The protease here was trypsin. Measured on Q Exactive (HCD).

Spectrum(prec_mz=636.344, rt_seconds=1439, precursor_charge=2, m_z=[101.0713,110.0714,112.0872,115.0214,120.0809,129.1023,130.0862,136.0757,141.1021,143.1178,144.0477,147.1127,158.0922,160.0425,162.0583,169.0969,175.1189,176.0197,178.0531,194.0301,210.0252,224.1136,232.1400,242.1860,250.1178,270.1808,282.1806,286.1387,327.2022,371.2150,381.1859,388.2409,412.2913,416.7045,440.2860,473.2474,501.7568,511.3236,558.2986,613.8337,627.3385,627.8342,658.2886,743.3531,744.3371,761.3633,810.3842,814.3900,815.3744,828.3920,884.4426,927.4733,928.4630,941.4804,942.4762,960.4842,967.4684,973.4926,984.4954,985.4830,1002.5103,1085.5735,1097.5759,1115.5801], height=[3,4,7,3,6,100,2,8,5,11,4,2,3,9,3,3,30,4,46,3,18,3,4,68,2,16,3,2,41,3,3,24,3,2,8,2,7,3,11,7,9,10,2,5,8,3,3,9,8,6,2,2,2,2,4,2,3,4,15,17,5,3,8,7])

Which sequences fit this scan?
- [+57.0215]-VLGLAGSNDGRR, probability 0.85

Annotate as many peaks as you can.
{"a1": 129.1023, "a2": 242.1860, "b3": 327.2022, "y1": 175.1189, "y3": 388.2409, "y10-NH3": 985.4830, "b2": 270.1808, "y10-H2O": 984.4954, "y11 2+": 558.2986, "parent-NH3 2+": 627.8342, "parent-H2O 2+": 627.3385, "y8-H2O": 814.3900, "y8-NH3": 815.3744, "b11": 1097.5759, "b4": 440.2860, "y7-NH3": 744.3371, "immonium R-NH3": 112.0872, "y10 2+": 501.7568, "y11": 1115.5801, "y7-H2O": 743.3531, "y10": 1002.5103, "y3-NH3": 371.2150, "y1-NH3": 158.0922, "b5": 511.3236, "a4": 412.2913, "y7": 761.3633, "y7 2+": 381.1859, "y9 2+": 473.2474, "y9-NH3": 928.4630, "y8 2+": 416.7045, "y9-H2O": 927.4733, "b9": 884.4426}

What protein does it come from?
VWFD domain-containing protein (A0A1I8GGF5), residues 3515 to 3526 (shared; other genes: 1).

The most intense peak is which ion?
You are looking at a1 at m/z 129.1023, which corresponds to the first residue (V), charge 1+, minus CO.

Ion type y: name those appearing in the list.
y1, y3, y7, y8, y9, y10 and y11.